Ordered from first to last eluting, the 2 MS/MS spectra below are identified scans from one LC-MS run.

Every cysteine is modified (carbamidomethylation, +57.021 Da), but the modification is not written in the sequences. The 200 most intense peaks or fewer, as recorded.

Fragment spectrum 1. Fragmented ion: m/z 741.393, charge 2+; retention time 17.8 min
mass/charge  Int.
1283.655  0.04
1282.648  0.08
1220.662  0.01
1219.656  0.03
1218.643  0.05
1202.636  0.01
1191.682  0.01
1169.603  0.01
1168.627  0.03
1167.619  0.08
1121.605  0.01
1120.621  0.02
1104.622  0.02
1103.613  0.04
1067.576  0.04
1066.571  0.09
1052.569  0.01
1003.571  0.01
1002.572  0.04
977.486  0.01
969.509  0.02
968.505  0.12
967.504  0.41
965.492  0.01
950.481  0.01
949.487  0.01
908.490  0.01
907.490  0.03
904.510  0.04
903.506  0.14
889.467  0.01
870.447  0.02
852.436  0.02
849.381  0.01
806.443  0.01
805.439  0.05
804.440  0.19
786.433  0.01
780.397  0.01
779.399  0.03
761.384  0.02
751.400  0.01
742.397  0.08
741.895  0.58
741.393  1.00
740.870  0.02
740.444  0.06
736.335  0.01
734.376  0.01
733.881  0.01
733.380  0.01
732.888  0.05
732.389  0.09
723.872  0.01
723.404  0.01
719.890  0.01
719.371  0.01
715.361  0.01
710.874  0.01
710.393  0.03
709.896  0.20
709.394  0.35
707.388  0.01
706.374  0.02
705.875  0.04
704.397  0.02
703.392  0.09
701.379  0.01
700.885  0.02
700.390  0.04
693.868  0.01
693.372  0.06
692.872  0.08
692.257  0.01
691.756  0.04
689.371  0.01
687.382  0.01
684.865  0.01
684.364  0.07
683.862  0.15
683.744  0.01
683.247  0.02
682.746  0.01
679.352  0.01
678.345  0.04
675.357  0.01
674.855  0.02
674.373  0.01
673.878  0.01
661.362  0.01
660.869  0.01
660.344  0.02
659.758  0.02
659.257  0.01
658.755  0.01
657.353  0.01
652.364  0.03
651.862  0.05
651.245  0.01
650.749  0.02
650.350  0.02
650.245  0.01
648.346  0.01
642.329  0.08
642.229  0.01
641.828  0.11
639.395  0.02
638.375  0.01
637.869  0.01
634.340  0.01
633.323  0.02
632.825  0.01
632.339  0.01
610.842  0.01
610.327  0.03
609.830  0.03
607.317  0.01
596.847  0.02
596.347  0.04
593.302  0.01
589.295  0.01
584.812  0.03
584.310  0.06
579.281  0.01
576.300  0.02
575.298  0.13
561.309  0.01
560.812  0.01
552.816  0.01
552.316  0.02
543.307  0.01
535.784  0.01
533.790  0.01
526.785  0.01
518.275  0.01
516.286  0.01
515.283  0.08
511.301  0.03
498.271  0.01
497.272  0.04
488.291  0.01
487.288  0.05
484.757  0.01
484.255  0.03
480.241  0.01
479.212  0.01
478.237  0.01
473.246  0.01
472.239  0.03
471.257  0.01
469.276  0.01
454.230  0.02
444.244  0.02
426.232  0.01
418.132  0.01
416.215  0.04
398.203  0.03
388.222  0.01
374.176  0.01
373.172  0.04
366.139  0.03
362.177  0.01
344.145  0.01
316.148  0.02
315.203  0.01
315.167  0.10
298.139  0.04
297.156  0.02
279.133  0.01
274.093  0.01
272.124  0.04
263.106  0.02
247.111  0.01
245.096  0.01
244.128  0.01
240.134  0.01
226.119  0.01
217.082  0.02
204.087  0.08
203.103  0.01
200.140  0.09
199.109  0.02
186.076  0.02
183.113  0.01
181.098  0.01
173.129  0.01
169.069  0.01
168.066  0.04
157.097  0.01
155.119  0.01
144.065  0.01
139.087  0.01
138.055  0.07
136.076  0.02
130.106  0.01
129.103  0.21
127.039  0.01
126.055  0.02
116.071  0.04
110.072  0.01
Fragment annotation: 116.071: y1, 263.106: y2, 362.177: y3, 518.275: y4, 575.298: y5, 703.392: y6, 804.440: y7, 967.504: y8, 484.255: y8²⁺, 1066.571: y9, 533.790: y9²⁺, 1167.619: y10, 584.310: y10²⁺, 1282.648: y11, 641.828: y11²⁺, 705.875: y12²⁺, 200.140: b2, 315.167: b3, 416.215: b4, 515.283: b5, 678.345: b6, 779.399: b7, 907.490: b8, 1120.621: b10, 560.812: b10²⁺, 683.862: b12²⁺, 199.109: y2-CH4SO, 245.096: y2-H2O, 511.301: y5-CH4SO, 639.395: y6-CH4SO, 740.444: y7-CH4SO, 786.433: y7-H2O, 903.506: y8-CH4SO, 949.487: y8-H2O, 1002.572: y9-CH4SO, 552.316: y10-CH4SO²⁺, 1218.643: y11-CH4SO, 609.830: y11-CH4SO²⁺, 632.825: y11-H2O²⁺, 673.878: y12-CH4SO²⁺, 183.113: b2-NH3, 297.156: b3-H2O, 298.139: b3-NH3, 398.203: b4-H2O, 497.272: b5-H2O, 761.384: b7-H2O, 674.855: b12-H2O²⁺, 388.222: a4, 487.288: a5, 650.350: a6, 751.400: a7, 709.394: parent-CH4SO²⁺, 732.389: parent-H2O²⁺, 741.393: parent²⁺, 217.082: internal-DT, 244.128: internal-KD, 247.111: internal-VM[Oxidation], 316.148: internal-DTV, 444.244: internal-KDTV, 479.212: internal-DTVY, 136.076: immonium Y, 484.757: y8²⁺ isotope, 488.291: a5 isotope, 498.271: b5-H2O isotope, 516.286: b5 isotope, 552.816: y10-CH4SO²⁺ isotope, 561.309: b10²⁺ isotope, 576.300: y5 isotope, 584.812: y10²⁺ isotope, 610.327: y11-CH4SO²⁺ isotope, 633.323: y11-H2O²⁺ isotope, 642.329: y11²⁺ isotope, 675.357: b12-H2O²⁺ isotope, 679.352: b6 isotope, 684.364: b12²⁺ isotope, 684.865: b12²⁺ 2nd isotope, 704.397: y6 isotope, 706.374: y12²⁺ isotope, 709.896: parent-CH4SO²⁺ isotope, 710.393: parent-CH4SO²⁺ 2nd isotope, 732.888: parent-H2O²⁺ isotope, 741.895: parent²⁺ isotope, 742.397: parent²⁺ 2nd isotope, 780.397: b7 isotope, 805.439: y7 isotope, 806.443: y7 2nd isotope, 904.510: y8-CH4SO isotope, 908.490: b8 isotope, 968.505: y8 isotope, 969.509: y8 2nd isotope, 1003.571: y9-CH4SO isotope, 1067.576: y9 isotope, 1168.627: y10 isotope, 1219.656: y11-CH4SO isotope, 1220.662: y11-CH4SO 2nd isotope, 1283.655: y11 isotope
Best hit: AKDTVYTKGRVM[Oxidation]P
Estimated confidence: high
Chemical formula: C64H108N18O20S | Share of listed intensity explained: 79% | Organism: Homo sapiens

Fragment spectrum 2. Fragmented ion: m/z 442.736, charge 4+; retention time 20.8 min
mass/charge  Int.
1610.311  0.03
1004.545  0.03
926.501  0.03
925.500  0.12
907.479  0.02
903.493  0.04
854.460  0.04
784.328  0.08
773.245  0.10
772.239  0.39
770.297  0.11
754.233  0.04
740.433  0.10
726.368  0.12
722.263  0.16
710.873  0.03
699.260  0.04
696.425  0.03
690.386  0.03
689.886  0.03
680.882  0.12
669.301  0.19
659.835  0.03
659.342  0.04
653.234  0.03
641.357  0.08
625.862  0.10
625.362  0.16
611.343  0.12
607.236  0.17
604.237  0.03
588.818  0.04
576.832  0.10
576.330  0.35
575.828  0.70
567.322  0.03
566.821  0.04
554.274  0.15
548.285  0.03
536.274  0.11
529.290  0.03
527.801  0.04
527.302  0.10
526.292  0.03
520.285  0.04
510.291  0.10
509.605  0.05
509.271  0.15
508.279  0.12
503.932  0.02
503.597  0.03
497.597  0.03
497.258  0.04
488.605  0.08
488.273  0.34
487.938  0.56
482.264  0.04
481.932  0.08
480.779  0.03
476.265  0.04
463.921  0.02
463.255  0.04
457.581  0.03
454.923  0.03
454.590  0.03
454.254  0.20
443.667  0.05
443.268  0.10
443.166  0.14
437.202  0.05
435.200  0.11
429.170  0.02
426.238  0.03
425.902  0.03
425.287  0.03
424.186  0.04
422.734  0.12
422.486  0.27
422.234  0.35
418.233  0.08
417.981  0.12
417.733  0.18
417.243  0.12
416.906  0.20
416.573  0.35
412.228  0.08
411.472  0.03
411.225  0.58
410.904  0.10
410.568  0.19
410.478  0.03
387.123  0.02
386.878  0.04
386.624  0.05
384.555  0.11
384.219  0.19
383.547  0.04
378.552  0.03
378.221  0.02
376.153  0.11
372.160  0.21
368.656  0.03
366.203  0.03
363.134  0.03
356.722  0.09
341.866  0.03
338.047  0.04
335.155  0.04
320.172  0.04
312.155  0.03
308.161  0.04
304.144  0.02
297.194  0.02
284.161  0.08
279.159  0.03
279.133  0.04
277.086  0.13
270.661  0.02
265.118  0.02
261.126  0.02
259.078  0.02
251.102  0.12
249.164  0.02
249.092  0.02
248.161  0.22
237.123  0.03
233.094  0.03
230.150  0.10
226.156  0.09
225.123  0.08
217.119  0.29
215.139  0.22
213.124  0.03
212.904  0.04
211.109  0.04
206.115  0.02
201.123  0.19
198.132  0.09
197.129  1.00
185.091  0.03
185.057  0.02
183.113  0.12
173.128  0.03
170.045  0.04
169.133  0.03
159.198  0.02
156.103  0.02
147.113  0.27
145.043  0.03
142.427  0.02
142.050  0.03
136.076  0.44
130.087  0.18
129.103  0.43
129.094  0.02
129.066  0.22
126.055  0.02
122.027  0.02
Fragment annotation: 147.113: y1, 248.161: y2, 411.225: y3, 206.115: y3²⁺, 510.291: y4, 611.343: y5, 726.368: y6, 854.460: y7, 925.500: y8, 463.255: y8²⁺, 527.302: y9²⁺, 575.828: y10²⁺, 384.219: y10³⁺, 625.362: y11²⁺, 689.886: y12²⁺, 509.271: y13³⁺, 410.478: y14⁴⁺, 129.103: y1-H2O, 130.087: y1-NH3, 230.150: y2-H2O, 454.254: y8-H2O²⁺, 566.821: y10-H2O²⁺, 680.882: y12-H2O²⁺, 225.123: b2-H2O, 372.160: b3-H2O, 215.139: a2, 297.194: internal-PKA, 376.153: internal-M[Oxidation]EV, 425.287: internal-PKAK, 136.076: immonium Y, 249.164: y2 isotope, 384.555: y10³⁺ isotope, 412.228: y3 isotope, 509.605: y13³⁺ isotope, 527.801: y9²⁺ isotope, 567.322: y10-H2O²⁺ isotope, 576.330: y10²⁺ isotope, 576.832: y10²⁺ 2nd isotope, 625.862: y11²⁺ isotope, 690.386: y12²⁺ isotope, 926.501: y8 isotope
Best hit: EIM[Oxidation]EVPKAKDTVYTK
Estimated confidence: high
Chemical formula: C78H130N18O26S | Share of listed intensity explained: 38% | Organism: Homo sapiens

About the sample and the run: Organism: Homo sapiens. Conditions of this sample: material: breast milk. Precursor fragmentation: HCD.